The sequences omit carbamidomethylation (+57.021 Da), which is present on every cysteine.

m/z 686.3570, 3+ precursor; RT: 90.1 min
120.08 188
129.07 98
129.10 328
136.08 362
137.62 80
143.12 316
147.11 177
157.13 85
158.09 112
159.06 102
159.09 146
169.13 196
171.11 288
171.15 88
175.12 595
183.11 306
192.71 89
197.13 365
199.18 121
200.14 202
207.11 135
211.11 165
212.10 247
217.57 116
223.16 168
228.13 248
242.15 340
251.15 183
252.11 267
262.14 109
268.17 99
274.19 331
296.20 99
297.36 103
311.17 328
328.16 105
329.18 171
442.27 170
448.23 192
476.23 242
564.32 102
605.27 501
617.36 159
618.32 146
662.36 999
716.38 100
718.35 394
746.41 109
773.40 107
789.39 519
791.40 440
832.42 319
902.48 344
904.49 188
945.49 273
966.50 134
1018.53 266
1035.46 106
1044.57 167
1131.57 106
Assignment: (pyro)-QVQHELALHNIEPVQYR, 99%
Modified residues: cyclisation to pyroglutamate on the N-terminus; Theoretical neutral mass: 2056.0490 Da; Intensity explained: 57%; Bond coverage: 11 of 16; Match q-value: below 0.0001; Source protein: Ribosomal RNA small subunit methyltransferase G (gidB, B4F0D9); Protein positions: 110-126
What each peak is:
Imm-Y: 136.08
y1-NH3: 158.09
internal-PV-CO: 169.13
y1: 175.12
a2: 183.11
internal-PV: 197.13
internal-VQ-CO: 200.14
b2: 211.11
internal-LH-CO: 223.16
internal-VQ: 228.13
internal-LH: 251.15
internal-HN: 252.11
a3: 311.17
y3-H2O: 448.23
b4: 476.23
b5: 605.27
y5: 662.36
b6: 718.35
y6-H2O: 773.40
b7: 789.39
y6: 791.40
b8: 902.48
y7: 904.49
y8: 1018.53

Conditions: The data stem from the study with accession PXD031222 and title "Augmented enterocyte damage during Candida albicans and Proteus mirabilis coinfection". Organisms in this study: Candida albicans and Proteus mirabilis HI4320. Cleavage enzyme: trypsin. The data come from Q Exactive HF.